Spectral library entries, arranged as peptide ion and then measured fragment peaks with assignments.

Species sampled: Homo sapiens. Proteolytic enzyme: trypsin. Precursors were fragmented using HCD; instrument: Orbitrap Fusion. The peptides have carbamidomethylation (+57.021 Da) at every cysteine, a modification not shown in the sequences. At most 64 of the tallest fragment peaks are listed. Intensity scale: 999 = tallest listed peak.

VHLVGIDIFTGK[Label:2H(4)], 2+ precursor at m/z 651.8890
120.081 830 <Imm-F>
125.829 53
129.101 103
133.127 67 <y1-H2O>
134.057 58
134.070 68
136.075 143
139.792 54
143.149 86
143.163 149
145.060 97
147.112 86
152.463 58
162.090 65
164.345 62
166.061 308
173.428 196
176.751 67
190.495 69
190.800 77
199.180 110
206.138 62
207.113 318
208.159 81 <y2>
209.140 143 <a2>
210.025 112
220.108 270
223.156 83 <internal HL-CO>
227.174 75
235.107 230
237.135 999 <b2>
251.149 80 <internal HL>
261.160 89 <internal IF>
274.118 115
309.207 178 <y3>
350.219 550 <b3>
355.196 85
456.275 221 <y4>
488.240 78
498.295 92
508.315 174
526.255 106
569.358 109 <y5>
602.359 235 <y11^2>
613.335 94
684.380 111 <y6>
764.418 76
781.411 273
854.488 460 <y8>
855.510 133
868.439 150
873.478 129
925.464 410
952.548 106
953.557 468 <y9>
972.536 87
1012.494 276
1066.639 480 <y10>
1069.520 541
1070.503 129
1138.531 150
1156.529 349
Probability: 0.99

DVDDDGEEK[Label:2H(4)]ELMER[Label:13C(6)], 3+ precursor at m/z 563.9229
120.081 117
127.087 56
129.102 58
133.127 52
136.076 80
137.117 39
142.086 57
142.239 28
142.651 30
143.079 40
143.092 38
143.107 33
164.284 41
168.065 31
169.097 40
181.139 92 <y1>
185.128 73
187.108 999 <a2>
187.144 330
203.102 43
210.025 94
215.102 80 <b2>
215.139 153
217.138 47
231.060 39 <internal DD>
244.161 36
272.175 32
281.711 32
298.213 65
310.181 43 <y2>
346.088 70 <internal DDD>
373.553 31
393.359 33
441.223 101 <y3>
448.254 36
456.250 54
485.277 53
503.282 57
511.964 41
532.155 44
554.309 166 <y4>
565.794 182 <y9^2>
612.334 97
614.807 49
623.306 210 <y10^2>
640.361 57
680.816 170 <y11^2>
683.349 246 <y5>
727.368 85
728.368 146
729.342 131
729.833 96
730.330 98
737.427 100
737.834 91
738.329 788 <y12^2>
738.970 50
755.360 45
798.406 129
799.398 250
815.472 169 <y6>
911.492 123
912.487 338
944.513 168 <y7>
Probability: 0.99

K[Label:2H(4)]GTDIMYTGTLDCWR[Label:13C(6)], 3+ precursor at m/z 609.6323
120.081 406
120.730 29
129.103 91
130.066 47
130.087 34
131.081 41 <internal GT-CO>
136.076 482 <Imm-Y>
142.630 27
142.738 38
147.113 43
159.078 87 <internal GT>
159.092 157 <Imm-W>
159.113 53
173.128 56
173.432 123
177.084 39
178.054 37
181.140 85 <y1>
187.145 79
201.124 56
210.025 999
221.130 49
223.156 50
237.125 106
275.096 217
291.278 38
352.090 352
372.143 50
377.203 63
396.363 44
401.065 71
406.225 74 <b4>
419.227 59
426.223 40
448.217 102 <y7-H2O^2>
459.211 40
485.245 40
519.311 147 <b5>
527.248 326 <y3>
542.273 55
613.337 81
632.335 47 <b6-H2O>
642.274 552 <y4>
650.348 368 <b6>
696.416 54
755.354 318 <y5>
756.366 69
813.415 160 <b7>
823.957 54
851.433 116
856.406 163 <y6>
869.452 82
895.430 165 <y7-H2O>
913.429 321 <y7>
914.447 153 <b8>
927.459 52
954.539 77
982.547 63
996.469 150 <y8-H2O>
1014.482 137 <y8>
1054.522 111 <b10-H2O>
1072.522 57 <b10>
Probability: 0.99

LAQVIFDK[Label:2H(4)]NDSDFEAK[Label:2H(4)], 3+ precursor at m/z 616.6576
120.081 999 <Imm-F>
129.102 213
133.127 452 <y1-H2O>
143.241 195
143.262 191
143.320 197
151.137 272 <y1>
157.133 761 <a2>
159.091 280
167.019 525
173.428 430
178.053 229
179.036 205
183.113 288
185.128 411 <b2>
185.164 229 <internal VI-CO>
199.181 343
200.103 304 <internal AQ>
200.139 383 <internal QV-CO>
210.025 513
210.123 191
213.161 187 <internal VI>
222.176 688 <y2>
228.134 411 <internal QV>
233.164 216
299.168 240 <internal AQV>
313.187 470 <b3>
333.208 173 <y3-H2O>
404.129 199
412.253 193 <b4>
481.119 180
498.286 440 <y4>
531.270 209 <y9^2>
569.248 389
588.784 290 <y10^2>
613.310 218 <y5>
653.804 228 <y11-NH3^2>
661.819 207
662.322 528 <y11^2>
700.338 427 <y6>
701.356 184
718.850 661 <y12^2>
719.364 757
732.315 828
768.396 303 <y13^2>
811.425 226
812.415 264
815.377 311 <y7>
823.416 307 <y14-H2O^2>
823.917 543 <y14-NH3^2>
831.367 207
832.438 230 <y14^2>
832.926 277
850.909 183
859.922 204
867.949 366 <y15^2>
868.448 459 <y15^2+i>
910.797 179
929.428 636 <y8>
990.638 229
1020.492 242
1080.399 181
1176.557 320 <y10>
1323.625 454 <y11>
Probability: 0.99

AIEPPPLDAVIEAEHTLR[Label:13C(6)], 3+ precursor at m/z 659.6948
120.080 78
126.054 29
129.101 37
136.075 46
142.934 34
142.978 35
157.133 375 <a2>
159.090 36
159.112 43
175.118 33
181.096 65
181.137 47 <y1>
183.149 39
185.129 170 <b2>
205.734 31
209.092 72
210.025 61
219.148 61
243.134 47 <internal IE>
308.197 37 <internal PPL>
314.170 35 <b3>
326.170 36 <internal PLD>
366.708 37 <y6^2>
395.271 35 <y3>
397.204 56 <internal PLDA>
423.224 70 <internal PPLD>
490.604 64
494.260 30 <internal PPLDA>
496.276 68 <internal PLDAV>
509.307 32
520.276 62 <internal PPPLD>
522.956 449
532.330 110 <y4>
555.307 236 <y15^3>
593.326 63 <internal PPLDAV>
622.396 30
630.332 60 <y11^2>
631.304 31
661.369 84 <y5>
686.875 50 <y12^2>
690.381 66
691.370 40
726.401 42 <y13-H2O^2>
732.410 130 <y6>
735.400 284 <y13^2>
774.931 43 <y14-H2O^2>
783.429 43
783.930 999 <y14^2>
820.127 53
832.458 484 <y15^2>
861.451 188 <y7>
864.509 32
873.453 32
875.956 35
887.481 44
974.533 223 <y8>
1036.546 35
1037.024 37
1073.608 85 <y9>
1144.635 115 <y10>
1230.163 36
1259.664 72 <y11>
1372.823 29
1469.811 95 <y13>
Probability: 0.99